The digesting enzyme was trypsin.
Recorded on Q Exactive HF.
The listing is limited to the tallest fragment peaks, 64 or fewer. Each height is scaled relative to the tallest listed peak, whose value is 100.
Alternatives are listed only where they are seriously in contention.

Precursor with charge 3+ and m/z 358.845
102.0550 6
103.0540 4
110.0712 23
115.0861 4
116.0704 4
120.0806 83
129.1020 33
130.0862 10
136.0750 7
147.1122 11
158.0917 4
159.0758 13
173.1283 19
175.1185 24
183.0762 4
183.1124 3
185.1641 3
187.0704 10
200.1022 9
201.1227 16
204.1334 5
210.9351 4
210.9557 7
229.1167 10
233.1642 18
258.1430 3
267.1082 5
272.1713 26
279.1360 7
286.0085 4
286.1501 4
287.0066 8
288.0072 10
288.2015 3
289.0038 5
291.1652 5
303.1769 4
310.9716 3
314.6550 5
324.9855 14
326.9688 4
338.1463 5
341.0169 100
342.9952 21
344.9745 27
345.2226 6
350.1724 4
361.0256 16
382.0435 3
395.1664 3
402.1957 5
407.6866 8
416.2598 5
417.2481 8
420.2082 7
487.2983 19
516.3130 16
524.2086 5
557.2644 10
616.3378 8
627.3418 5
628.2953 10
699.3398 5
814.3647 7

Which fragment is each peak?
y1 +K 147.1122; y2 +G 204.1334; y3 +S 291.1652; y4 +E 420.2082; y5 +H 557.2644; y5(2+) 279.1360; y6(2+) +A 314.6550; y7 +A 699.3398; y7(2+) 350.1724; y8 +D 814.3647; y8(2+) 407.6866; y1-H2O 129.1020; y1-NH3 130.0862; y4-H2O 402.1957; a2 233.1642; internal-AHE 338.1463; internal-DAAH 395.1664; imm E 102.0550; imm H 110.0712; imm F 120.0806

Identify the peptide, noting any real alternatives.
FIDAAHESGK
Assignment confidence: near certain

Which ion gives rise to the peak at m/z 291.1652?
That's y3 at m/z 291.1652, in other words the last 3 residues (SGK), charge 1+.

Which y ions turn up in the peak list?
y1, y2, y3, y4, y5, y6, y7 and y8.